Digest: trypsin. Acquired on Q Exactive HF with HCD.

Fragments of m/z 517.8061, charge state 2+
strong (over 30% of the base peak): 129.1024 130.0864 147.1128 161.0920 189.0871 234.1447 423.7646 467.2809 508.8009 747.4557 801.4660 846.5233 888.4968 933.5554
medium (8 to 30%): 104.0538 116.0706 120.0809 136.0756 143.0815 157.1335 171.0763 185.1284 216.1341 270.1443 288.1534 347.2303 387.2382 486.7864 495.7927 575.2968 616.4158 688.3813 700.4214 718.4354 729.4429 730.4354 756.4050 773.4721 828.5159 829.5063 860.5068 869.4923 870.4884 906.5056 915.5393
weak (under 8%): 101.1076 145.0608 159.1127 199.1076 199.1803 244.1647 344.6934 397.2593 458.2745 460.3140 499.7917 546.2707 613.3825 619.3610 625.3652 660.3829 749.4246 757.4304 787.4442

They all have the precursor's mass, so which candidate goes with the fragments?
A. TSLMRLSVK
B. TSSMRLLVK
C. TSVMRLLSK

TSVMRLLSK, candidate C. Count of matched b and y ions: 7 for A, 7 for B and 17 for C.

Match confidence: firm, 99%
Fragment annotation:
101.1076  Imm-K
104.0538  Imm-M
129.1024  y1-H2O
130.0864  y1-NH3
147.1128  y1
161.0920  a2
171.0763  b2-H2O
189.0871  b2
216.1341  y2-H2O
234.1447  y2
270.1443  b3-H2O
288.1534  b3
344.6934  b6²⁺
347.2303  y3
423.7646  y7²⁺
458.2745  y8-H2O²⁺
460.3140  y4
467.2809  y8²⁺
508.8009  parent-H2O²⁺
575.2968  b5
616.4158  y5
660.3829  a6
688.3813  b6
729.4429  y6-H2O
730.4354  y6-NH3
747.4557  y6
773.4721  a7
801.4660  b7
828.5159  y7-H2O
846.5233  y7
860.5068  a8
870.4884  b8-H2O
888.4968  b8
915.5393  y8-H2O
933.5554  y8